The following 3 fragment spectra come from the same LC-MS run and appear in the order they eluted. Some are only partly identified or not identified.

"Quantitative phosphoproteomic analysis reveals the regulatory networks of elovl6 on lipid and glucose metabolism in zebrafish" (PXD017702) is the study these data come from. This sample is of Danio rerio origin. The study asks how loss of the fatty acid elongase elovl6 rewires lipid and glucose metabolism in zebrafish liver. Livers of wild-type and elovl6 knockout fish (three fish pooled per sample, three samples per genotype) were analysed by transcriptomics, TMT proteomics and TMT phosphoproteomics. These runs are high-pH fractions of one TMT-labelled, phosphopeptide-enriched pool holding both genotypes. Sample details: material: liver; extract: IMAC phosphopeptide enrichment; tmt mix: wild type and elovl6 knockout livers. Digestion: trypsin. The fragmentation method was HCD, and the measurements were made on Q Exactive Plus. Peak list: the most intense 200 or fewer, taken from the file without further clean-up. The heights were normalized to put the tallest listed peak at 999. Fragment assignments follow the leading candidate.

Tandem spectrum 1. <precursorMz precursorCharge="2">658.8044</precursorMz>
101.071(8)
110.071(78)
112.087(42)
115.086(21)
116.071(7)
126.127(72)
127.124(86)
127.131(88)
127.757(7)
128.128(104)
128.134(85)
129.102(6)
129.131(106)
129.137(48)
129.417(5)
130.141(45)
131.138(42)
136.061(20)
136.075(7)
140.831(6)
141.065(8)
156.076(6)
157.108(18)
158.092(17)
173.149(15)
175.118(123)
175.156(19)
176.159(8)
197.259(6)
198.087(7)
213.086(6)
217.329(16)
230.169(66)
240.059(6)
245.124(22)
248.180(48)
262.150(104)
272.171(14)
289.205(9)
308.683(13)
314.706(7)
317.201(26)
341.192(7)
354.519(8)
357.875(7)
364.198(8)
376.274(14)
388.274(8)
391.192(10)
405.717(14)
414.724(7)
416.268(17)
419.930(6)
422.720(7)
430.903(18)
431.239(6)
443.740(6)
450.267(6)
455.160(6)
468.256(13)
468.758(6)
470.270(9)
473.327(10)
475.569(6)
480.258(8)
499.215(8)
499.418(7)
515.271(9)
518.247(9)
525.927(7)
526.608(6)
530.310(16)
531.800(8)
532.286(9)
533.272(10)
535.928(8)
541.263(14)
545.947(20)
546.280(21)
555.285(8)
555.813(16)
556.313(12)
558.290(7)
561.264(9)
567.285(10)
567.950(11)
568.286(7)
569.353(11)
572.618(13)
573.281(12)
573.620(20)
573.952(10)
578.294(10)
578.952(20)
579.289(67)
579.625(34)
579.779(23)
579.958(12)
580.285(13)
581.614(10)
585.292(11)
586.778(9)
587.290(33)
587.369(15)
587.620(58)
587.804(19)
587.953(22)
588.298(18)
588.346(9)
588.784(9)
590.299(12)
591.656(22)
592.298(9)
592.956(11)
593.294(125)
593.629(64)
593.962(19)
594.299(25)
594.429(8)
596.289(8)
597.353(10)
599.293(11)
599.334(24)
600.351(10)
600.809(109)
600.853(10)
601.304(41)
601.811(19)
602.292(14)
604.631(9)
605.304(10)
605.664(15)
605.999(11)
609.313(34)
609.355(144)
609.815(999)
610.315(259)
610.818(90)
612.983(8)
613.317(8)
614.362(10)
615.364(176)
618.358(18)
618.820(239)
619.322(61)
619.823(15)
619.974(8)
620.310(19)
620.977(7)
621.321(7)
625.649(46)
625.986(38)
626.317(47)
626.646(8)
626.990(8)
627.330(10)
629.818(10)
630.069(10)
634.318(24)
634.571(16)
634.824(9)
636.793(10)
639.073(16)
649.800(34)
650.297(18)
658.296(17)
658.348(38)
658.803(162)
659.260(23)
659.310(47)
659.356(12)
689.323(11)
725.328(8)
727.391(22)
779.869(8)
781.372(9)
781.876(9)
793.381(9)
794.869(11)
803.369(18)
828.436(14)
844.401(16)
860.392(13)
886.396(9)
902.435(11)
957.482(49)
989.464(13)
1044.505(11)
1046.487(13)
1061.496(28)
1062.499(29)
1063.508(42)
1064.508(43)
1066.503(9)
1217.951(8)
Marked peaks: 175.118 is y1, 262.150 is y2, 391.192 is y3, 317.201 is b1, 416.268 is b2, 530.310 is b3, 157.108 is y1-H2O, 158.092 is y1-NH3, 245.124 is y2-NH3, 602.292 is y5-H2O, 689.323 is y6-H3PO4, 803.369 is y7-H3PO4, 902.435 is y8-H3PO4, 599.334 is b4-H3PO4, 727.391 is b5-H3PO4, 828.436 is b6-H3PO4, 957.482 is b7-H3PO4, 1044.505 is b8-H3PO4, 289.205 is a1, 388.274 is a2, 609.815 is precursor-H3PO4^2, 649.800 is precursor-H2O^2, 658.803 is precursor^2, 101.071 is Q immonium, 112.087 is R-NH3 immonium, 230.169 is tag ion, 126.127 is reporter ion, 127.124 is reporter ion, 127.131 is reporter ion, 128.128 is reporter ion, 128.134 is reporter ion, 129.131 is reporter ion, 129.137 is reporter ion, 130.141 is reporter ion, 131.138 is reporter ion, 610.315 is precursor-H3PO4^2+i, 610.818 is precursor-H3PO4^2+2i, 650.297 is precursor-H2O^2+i, 659.310 is precursor^2+i
Top hit: (+229.16)-SVNS(+79.97)QTESR
Chance of being right: 70%
Other candidates: (+229.16)-SVNSQT(+79.97)ESR, probability 25%
The peaks do not settle the modification site.

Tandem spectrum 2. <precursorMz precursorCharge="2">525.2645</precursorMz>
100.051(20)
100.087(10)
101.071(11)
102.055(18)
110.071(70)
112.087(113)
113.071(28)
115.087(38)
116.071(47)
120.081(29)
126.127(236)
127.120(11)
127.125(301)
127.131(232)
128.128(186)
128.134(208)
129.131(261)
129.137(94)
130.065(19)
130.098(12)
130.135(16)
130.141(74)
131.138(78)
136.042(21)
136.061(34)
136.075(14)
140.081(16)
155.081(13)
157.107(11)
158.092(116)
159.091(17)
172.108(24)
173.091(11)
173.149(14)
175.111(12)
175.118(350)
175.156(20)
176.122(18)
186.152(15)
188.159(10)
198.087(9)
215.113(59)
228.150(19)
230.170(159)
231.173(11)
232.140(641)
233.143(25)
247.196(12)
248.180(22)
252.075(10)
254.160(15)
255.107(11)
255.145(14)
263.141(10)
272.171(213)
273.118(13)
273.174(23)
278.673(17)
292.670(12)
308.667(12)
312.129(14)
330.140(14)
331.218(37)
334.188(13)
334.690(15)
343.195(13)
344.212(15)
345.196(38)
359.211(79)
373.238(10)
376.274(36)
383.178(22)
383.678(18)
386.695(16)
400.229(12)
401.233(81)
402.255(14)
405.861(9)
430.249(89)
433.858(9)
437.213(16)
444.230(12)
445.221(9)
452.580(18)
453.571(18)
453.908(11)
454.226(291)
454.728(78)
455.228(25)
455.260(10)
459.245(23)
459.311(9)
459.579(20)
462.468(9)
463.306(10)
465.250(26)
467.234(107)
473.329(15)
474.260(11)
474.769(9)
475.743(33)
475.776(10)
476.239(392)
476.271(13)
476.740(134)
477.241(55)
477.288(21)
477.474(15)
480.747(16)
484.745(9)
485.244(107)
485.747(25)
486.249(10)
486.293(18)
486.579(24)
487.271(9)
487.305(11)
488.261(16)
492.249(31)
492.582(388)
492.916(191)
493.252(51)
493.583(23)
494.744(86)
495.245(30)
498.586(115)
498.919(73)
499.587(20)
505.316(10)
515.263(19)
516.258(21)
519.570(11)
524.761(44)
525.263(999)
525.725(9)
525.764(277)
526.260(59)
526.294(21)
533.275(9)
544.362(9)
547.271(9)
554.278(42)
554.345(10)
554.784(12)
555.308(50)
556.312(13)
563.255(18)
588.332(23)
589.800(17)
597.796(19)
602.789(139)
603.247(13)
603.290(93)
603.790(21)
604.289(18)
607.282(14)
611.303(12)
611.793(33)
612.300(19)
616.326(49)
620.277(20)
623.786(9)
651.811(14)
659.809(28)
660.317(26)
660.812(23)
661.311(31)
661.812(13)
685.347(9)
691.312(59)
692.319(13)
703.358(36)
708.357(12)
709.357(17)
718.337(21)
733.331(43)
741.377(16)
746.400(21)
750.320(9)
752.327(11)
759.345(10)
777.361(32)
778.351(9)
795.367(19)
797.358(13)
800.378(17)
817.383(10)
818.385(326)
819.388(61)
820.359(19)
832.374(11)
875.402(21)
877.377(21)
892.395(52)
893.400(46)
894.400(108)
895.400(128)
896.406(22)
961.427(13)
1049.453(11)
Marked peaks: 175.118 is y1, 232.140 is y2, 620.277 is y5, 691.312 is y6, 359.211 is b1, 430.249 is b2, 616.326 is b3, 703.358 is b4, 818.385 is b5, 875.402 is b6, 157.107 is y1-H2O, 158.092 is y1-NH3, 215.113 is y2-NH3, 330.140 is y3-NH3, 603.247 is y5-NH3, 685.347 is b4-H2O, 800.378 is b5-H2O, 331.218 is a1, 402.255 is a2, 588.332 is a3, 516.258 is precursor-H2O^2, 525.263 is precursor^2, 102.055 is E immonium, 112.087 is R-NH3 immonium, 159.091 is W immonium, 230.170 is tag ion, 126.127 is reporter ion, 127.120 is reporter ion, 127.125 is reporter ion, 127.131 is reporter ion, 128.128 is reporter ion, 128.134 is reporter ion, 129.131 is reporter ion, 129.137 is reporter ion, 130.135 is reporter ion, 130.141 is reporter ion, 131.138 is reporter ion, 176.122 is y1+i, 231.173 is tag ion+i, 233.143 is y2+i, 525.764 is precursor^2+i, 692.319 is y6+i, 819.388 is b5+i
Top hit: (+229.16)-EAWSDGR
Chance of being right: 65%

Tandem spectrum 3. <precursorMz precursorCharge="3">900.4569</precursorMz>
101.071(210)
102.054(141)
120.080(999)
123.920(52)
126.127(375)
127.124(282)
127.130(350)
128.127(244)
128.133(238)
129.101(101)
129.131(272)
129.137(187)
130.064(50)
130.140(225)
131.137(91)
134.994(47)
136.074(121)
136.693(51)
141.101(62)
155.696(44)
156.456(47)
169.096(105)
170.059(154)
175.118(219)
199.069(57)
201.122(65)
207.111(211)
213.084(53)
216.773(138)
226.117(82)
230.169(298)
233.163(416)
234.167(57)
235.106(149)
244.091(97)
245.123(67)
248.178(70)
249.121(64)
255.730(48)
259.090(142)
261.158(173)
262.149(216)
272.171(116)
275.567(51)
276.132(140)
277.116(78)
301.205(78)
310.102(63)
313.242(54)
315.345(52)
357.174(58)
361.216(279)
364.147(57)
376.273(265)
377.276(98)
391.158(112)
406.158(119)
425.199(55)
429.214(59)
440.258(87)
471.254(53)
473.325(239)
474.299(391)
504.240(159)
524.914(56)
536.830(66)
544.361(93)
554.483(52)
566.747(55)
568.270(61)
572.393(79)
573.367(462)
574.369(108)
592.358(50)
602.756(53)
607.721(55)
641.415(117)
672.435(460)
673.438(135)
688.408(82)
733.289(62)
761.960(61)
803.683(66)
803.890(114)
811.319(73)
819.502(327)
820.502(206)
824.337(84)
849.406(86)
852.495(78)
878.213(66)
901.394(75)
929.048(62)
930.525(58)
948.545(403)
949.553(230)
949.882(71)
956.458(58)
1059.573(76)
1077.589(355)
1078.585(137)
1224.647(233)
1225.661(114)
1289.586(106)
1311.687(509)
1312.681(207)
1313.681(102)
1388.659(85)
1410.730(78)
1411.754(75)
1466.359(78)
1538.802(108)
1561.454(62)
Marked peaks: -
Top hit: unidentified